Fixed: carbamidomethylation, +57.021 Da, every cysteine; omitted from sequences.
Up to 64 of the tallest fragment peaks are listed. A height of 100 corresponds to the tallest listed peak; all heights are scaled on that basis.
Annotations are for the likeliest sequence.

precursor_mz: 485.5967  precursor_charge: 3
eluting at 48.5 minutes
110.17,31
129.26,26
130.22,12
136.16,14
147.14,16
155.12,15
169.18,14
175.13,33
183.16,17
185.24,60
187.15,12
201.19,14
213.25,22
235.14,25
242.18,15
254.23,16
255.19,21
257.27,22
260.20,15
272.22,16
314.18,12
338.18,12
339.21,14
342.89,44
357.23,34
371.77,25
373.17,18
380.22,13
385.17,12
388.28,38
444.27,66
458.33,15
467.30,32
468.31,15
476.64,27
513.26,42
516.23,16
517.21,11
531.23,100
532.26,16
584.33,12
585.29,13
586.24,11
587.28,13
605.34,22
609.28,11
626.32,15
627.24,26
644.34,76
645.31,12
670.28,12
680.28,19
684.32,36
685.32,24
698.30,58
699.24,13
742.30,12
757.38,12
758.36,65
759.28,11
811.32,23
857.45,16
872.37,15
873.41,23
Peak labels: 110.17 -> immonium H, 136.16 -> immonium Y, 175.13 -> y_1, 187.15 -> y_3++, 235.14 -> b_2, 272.22 -> y_2, 373.17 -> y_3, 444.27 -> y_4, 513.26 -> y_5-H2O, 531.23 -> y_5, 532.26 -> y_5 M+1, 609.28 -> b_5-H2O, 627.24 -> b_5, 644.34 -> y_6, 645.31 -> y_6 M+1, 680.28 -> b_6-H2O, 698.30 -> b_6, 699.24 -> b_6 M+1, 757.38 -> y_7, 811.32 -> b_7
Sequences that fit:
1) HPYTQALLSATPR | 99%
PTMs: none
Formula: C65H103N19O19
Precursor error: +0.3 ppm
Bonds covered: 9 of 12
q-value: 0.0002
Measured neutral mass: 1453.768 Da
Residues whose order the peaks leave open: H1-P2, Y3-Q5

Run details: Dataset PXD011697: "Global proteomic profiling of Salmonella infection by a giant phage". This one is from Salmonella phage SPN3US. Digestion enzyme: trypsin. The peptides were measured on Orbitrap Fusion Lumos. Fragment tolerance: 0.5 m/z.